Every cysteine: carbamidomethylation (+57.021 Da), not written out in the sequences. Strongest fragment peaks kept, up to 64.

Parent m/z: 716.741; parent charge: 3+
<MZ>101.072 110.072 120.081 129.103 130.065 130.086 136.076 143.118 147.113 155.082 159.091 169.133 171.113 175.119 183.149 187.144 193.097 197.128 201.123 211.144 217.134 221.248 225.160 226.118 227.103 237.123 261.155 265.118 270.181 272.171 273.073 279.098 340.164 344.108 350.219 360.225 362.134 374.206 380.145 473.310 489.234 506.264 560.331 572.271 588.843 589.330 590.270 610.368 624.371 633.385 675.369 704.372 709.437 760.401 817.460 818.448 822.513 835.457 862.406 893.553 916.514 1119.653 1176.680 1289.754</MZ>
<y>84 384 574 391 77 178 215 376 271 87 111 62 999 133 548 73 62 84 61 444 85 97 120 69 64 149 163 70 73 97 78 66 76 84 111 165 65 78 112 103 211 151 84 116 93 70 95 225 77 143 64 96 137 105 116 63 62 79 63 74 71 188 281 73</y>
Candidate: VAVPLYDTLGPEAIVHIVNK (99%)
Modifications: none; Monoisotopic mass: 2147.1990 Da; Protein: Long-chain-fatty-acid--CoA ligase 5 (ACSL5, Q9ULC5); Protein positions: 158-177; Species: Homo sapiens; Observed mass: 2147.201 Da; Stretches of unproven order: V1-A2, P4-T8, P11-E12
Peak labels: 110.07 is H immonium, 129.10 is y1-H2O, 130.09 is y1-NH3, 136.08 is Y immonium, 143.12 is a2, 147.11 is y1, 155.08 is internal GP, 169.13 is internal VP-CO, 171.11 is b2, 183.15 is internal PL-CO, 197.13 is internal VP, 211.14 is internal PL, 227.10 is internal PE, 261.16 is y2, 270.18 is b3, 279.10 is internal YD, 350.22 is internal IVH, 360.23 is y3, 362.13 is internal YDT-H2O, 374.21 is internal PLY, 380.15 is internal YDT, 473.31 is y4, 489.23 is internal PLYD, 560.33 is y10^2, 588.84 is y11^2, 610.37 is y5, 709.44 is y6, 822.51 is y7, 893.55 is y8, 1119.65 is y10, 1176.68 is y11, 1289.75 is y12

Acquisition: This sample is of Homo sapiens origin. The method of fragmentation was HCD.